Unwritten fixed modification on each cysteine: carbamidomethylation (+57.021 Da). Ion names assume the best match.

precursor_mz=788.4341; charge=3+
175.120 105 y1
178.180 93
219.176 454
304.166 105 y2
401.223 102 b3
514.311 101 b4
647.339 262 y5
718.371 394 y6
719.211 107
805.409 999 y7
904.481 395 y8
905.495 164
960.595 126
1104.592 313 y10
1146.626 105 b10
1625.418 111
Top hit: LTWLVSLFGELSLVSATLEER, 99%
PTMs: none; Elemental formula: C109H175N25O33; Error: +0.9 ppm; Intensity explained: 73%; Cleavages seen: 10 of 20; Protein match: Biliverdin reductase A (BLVRA, P53004); Protein positions: 173-193; Taxon: Homo sapiens; Observed mass: 2362.280 Da; Order not shown by the fragments: L1-W3, V5-E10, S12-L13, T17-E19

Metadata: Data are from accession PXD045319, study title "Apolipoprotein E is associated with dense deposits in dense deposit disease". Origin (species): Homo sapiens. Experimental condition: material: laser-microdissected glomeruli (FFPE kidney biopsy); clinical group: dense deposit disease. The peptides result from digestion with trypsin.